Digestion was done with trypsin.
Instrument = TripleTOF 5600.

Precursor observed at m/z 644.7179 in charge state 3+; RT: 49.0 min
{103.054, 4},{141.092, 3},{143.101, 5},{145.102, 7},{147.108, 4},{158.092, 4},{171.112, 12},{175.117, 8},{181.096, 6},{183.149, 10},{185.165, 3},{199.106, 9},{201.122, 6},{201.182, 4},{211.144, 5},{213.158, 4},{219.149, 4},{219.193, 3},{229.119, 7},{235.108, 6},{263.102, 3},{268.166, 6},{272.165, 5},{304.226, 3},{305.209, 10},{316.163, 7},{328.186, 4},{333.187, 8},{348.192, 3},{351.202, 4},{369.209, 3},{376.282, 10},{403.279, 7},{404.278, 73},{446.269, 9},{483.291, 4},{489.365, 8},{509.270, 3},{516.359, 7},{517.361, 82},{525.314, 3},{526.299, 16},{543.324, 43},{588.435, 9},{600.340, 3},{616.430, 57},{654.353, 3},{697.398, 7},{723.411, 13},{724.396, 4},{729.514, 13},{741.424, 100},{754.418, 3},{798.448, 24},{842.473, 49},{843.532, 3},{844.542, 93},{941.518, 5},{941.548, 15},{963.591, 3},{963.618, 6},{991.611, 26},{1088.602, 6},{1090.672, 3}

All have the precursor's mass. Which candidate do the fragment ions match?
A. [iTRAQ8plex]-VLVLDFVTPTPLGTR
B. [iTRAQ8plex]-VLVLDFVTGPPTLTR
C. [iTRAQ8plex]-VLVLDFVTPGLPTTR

A, namely [iTRAQ8plex]-VLVLDFVTPTPLGTR.

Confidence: 0.99
Peak assignments:
- 158.092: y1-NH3
- 171.112: internal LG
- 175.117: y1
- 181.096: internal TP-H2O
- 183.149: internal PL-CO
- 185.165: internal LV-CO
- 199.106: internal TP
- 201.122: internal VT
- 211.144: internal PL
- 213.158: internal LV
- 229.119: internal LD
- 235.108: internal DF-CO
- 263.102: internal DF
- 268.166: internal PLG
- 272.165: y5²⁺
- 305.209: intact tag
- 316.163: y3-NH3
- 328.186: internal VLD
- 333.187: y3
- 348.192: internal FVT
- 369.209: internal TPLG
- 376.282: a1
- 404.278: b1
- 446.269: y4
- 489.365: a2
- 517.361: b2
- 525.314: y5-H2O
- 526.299: y5-NH3
- 543.324: y5
- 588.435: a3
- 616.430: b3
- 723.411: y7-H2O
- 724.396: y7-NH3
- 729.514: b4
- 741.424: y7
- 842.473: y8
- 844.542: b5
- 941.548: y9
- 963.618: a6
- 991.611: b6
- 1088.602: y10
- 1090.672: b7